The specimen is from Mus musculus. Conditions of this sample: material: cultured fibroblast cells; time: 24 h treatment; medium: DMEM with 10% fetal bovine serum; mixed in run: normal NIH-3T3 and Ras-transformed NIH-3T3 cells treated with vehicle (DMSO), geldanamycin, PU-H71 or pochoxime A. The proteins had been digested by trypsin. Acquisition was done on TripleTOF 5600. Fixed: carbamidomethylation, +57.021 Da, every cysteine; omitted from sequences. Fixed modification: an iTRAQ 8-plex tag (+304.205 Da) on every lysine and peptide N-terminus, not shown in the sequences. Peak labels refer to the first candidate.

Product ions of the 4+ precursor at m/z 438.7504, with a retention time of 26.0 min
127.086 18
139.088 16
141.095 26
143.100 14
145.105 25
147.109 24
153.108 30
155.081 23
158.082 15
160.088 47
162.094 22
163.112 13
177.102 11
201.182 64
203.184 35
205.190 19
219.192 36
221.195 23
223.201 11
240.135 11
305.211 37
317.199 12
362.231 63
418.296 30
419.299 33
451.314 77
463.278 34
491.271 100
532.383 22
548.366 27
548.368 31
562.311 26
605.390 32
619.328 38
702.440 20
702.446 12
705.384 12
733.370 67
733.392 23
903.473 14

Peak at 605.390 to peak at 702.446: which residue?
The interval measures 97.056 and matches proline (P), residue mass 97.053.

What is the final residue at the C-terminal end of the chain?
K, lysine.

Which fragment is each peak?
451.31: y(1) +K | 548.37: y(2) +P | 605.39: y(3) +G | 702.45: y(4) +P | 362.23: b(1) +G | 491.27: b(2) +E | 562.31: b(3) +A | 619.33: b(4) +G | 733.37: b(5) +N | 903.47: b(7) +IG | 463.28: a(2) | 127.09: int. PG-CO | 155.08: int. PG | 305.21: tag ion

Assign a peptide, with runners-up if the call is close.
GEAGNIGFPGPK, confident

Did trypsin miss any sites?
Missed sites: 0.

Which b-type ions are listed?
b1, b2, b3, b4, b5 and b7.